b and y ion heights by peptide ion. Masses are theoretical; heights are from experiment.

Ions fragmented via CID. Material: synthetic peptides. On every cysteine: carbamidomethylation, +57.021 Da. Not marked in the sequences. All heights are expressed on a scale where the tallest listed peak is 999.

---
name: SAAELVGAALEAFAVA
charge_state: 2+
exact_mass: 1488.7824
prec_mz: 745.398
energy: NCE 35
mass_to_charge: [260.1605, 472.2402, 478.2660, 571.3086, 607.3086, 628.3301, 699.3672, 720.3926, 770.4043, 791.4298, 862.4669, 883.4883, 919.4883, 1012.5309, 1018.5568, 1083.5681, 1131.6409, 1230.6365, 1260.6835, 1301.6736]
I: [67, 133, 133, 732, 200, 266, 999, 333, 266, 599, 133, 200, 799, 266, 266, 200, 133, 133, 67, 599]
assignment: ["y3+", "b5+", "y5+", "b6+", "y6+", "b7+", "b8+", "y7+", "b9+", "y8+", "y9+", "b10+", "y10+", "b11+", "y11+", "b12+", "y12+", "b13+", "y13+", "b14+"]

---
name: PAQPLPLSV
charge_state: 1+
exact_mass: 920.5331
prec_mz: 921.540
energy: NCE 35
mass_to_charge: [297.1557, 394.2085, 415.2551, 507.2926, 528.3392, 604.3453, 625.3920, 717.4294, 753.4505, 804.4614]
I: [150, 50, 460, 589, 20, 30, 999, 320, 160, 310]
assignment: ["b3+", "b4+", "y4+", "b5+", "y5+", "b6+", "y6+", "b7+", "y7+", "b8+"]

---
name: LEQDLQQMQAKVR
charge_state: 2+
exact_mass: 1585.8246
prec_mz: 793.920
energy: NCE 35
mass_to_charge: [243.1339, 274.1874, 371.1925, 402.2823, 473.3195, 486.2195, 494.7715, 551.3135, 599.3035, 601.3780, 608.8270, 657.3295, 672.8563, 706.8638, 727.3621, 732.4185, 737.3776, 855.4207, 860.4771, 986.4612, 988.5356, 1101.6198, 1114.5198, 1185.5569, 1216.6466, 1313.6519, 1344.7052, 1412.7202]
I: [50, 150, 80, 230, 400, 300, 30, 250, 180, 480, 160, 10, 689, 30, 150, 659, 340, 120, 989, 100, 999, 579, 80, 110, 290, 60, 90, 240]
assignment: ["b2+", "y2+", "b3+", "y3+", "y4+", "b4+", "y8++", "y9++", "b5+", "y5+", "y10++", "b11++", "y11++", "b12++", "b6+", "y6+", "y12++", "b7+", "y7+", "b8+", "y8+", "y9+", "b9+", "b10+", "y10+", "b11+", "y11+", "b12+"]

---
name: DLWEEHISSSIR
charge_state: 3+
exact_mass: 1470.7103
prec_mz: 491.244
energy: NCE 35
mass_to_charge: [229.1183, 400.2247, 415.1976, 462.2671, 464.7460, 529.2673, 549.2991, 622.3069]
I: [80, 10, 130, 20, 60, 120, 20, 999]
assignment: ["b2+", "y7++", "b3+", "y4+", "y8++", "y9++", "y5+", "y10++"]

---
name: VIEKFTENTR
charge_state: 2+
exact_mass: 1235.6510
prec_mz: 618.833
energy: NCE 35
mass_to_charge: [213.1598, 276.1666, 342.2024, 359.7103, 390.2096, 448.2352, 470.2973, 512.7565, 519.2521, 569.2986, 718.4134, 767.3682, 847.4560, 895.4632, 1024.5059, 1062.5466]
I: [110, 40, 70, 20, 190, 250, 70, 420, 140, 170, 30, 999, 60, 240, 280, 10]
assignment: ["b2+", "y2+", "b3+", "b6++", "y3+", "y7++", "b4+", "y8++", "y4+", "y9++", "b6+", "y6+", "b7+", "y7+", "y8+", "b9+"]

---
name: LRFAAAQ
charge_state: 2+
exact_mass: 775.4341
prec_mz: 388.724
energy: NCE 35
mass_to_charge: [147.0764, 218.1135, 270.1924, 289.1506, 315.6897, 360.1878, 417.2609, 488.2980, 507.2562, 559.3351, 630.3722]
I: [410, 230, 120, 190, 100, 20, 10, 200, 140, 410, 999]
assignment: ["y1+", "y2+", "b2+", "y3+", "b6++", "y4+", "b3+", "b4+", "y5+", "b5+", "b6+"]

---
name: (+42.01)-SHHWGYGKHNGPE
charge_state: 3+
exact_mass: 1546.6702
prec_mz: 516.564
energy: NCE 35
mass_to_charge: [245.1132, 267.1088, 295.6271, 302.1347, 324.1379, 341.1694, 369.6801, 404.1677, 405.6695, 416.1776, 434.1803, 451.2118, 479.7225, 553.2365, 566.7572, 572.7621, 590.2470, 623.7787, 641.2916, 647.2685, 652.2894, 681.3315, 700.8158, 709.8210, 738.3529, 810.3318, 867.3533, 901.4163, 958.4377, 995.4482]
I: [353, 195, 73, 98, 244, 24, 122, 280, 134, 110, 134, 292, 231, 158, 73, 341, 85, 171, 999, 280, 634, 61, 73, 122, 219, 73, 37, 73, 85, 24]
assignment: ["y2+", "b2+", "b4++", "y3+", "b5++", "y6++", "y7++", "b3+", "b6++", "y4+", "b7++", "y8++", "y9++", "y5+", "b9++", "y10++", "b4+", "b10++", "y11++", "b5+", "b11++", "y6+", "b12++", "y12++", "y7+", "b6+", "b7+", "y8+", "y9+", "b8+"]

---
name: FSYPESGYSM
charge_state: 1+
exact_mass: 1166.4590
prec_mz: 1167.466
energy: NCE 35
mass_to_charge: [544.2072, 624.2664, 711.2985, 768.3199, 770.3026, 931.3832, 933.3658, 1018.4153]
I: [30, 50, 30, 40, 999, 210, 380, 110]
assignment: ["y5+", "b5+", "b6+", "b7+", "y7+", "b8+", "y8+", "b9+"]